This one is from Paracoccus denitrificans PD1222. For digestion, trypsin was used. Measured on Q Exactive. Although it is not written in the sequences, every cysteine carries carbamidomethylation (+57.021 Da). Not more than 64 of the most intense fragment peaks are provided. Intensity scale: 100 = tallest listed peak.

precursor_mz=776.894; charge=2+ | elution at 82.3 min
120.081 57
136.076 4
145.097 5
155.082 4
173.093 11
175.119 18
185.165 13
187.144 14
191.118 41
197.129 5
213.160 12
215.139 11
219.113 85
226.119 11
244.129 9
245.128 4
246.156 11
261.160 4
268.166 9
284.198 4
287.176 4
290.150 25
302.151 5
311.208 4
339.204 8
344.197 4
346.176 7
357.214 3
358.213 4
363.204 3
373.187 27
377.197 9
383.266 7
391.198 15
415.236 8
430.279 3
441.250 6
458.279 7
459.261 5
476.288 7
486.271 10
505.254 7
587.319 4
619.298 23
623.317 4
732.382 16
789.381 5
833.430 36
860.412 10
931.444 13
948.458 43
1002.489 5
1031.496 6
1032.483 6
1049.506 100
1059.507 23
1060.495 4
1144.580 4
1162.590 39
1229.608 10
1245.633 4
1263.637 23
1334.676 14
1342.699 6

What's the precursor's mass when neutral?
Applying (m/z − 1.00728) × 2 yields 1551.773 Da.

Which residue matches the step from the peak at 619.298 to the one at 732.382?
Gap 113.084: leucine or isoleucine (L/I), residue mass 113.084.

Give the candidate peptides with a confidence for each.
FAATLTDTLNQMAR
Conf.: 99%

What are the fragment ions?
mz,ion
120.081,Imm-F
145.097,int(AT-CO)
155.082,int(AT-H2O)
173.093,int(AT)
175.119,y1
187.144,int(TL-CO)
191.118,a2
197.129,int(TL-H2O)
215.139,int(TL)
219.113,b2
226.119,int(AAT-H2O)
244.129,int(AAT)
246.156,y2
290.150,b3
357.214,int(AATL)
363.204,a4
373.187,b4-H2O
377.197,y3
391.198,b4
486.271,b5-H2O
505.254,y4
587.319,b6-H2O
619.298,y5
623.317,y11-H2O 2+
732.382,y6
833.430,y7
948.458,y8
1031.496,b10-NH3
1032.483,y9-NH3
1049.506,y9
1144.580,y10-H2O
1162.590,y10
1245.633,y11-H2O
1263.637,y11
1334.676,y12

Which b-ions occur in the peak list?
b2, b3 and b4.

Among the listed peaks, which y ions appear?
y1, y2, y3, y4, y5, y6, y7, y8, y9, y10, y11 and y12.

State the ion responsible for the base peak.
m/z 1049.506 = y9; the last 9 residues (TDTLNQMAR), charge 1+.

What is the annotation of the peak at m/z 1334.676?
m/z 1334.676 corresponds to y12, i.e. the last 12 residues (ATLTDTLNQMAR), charge 1+.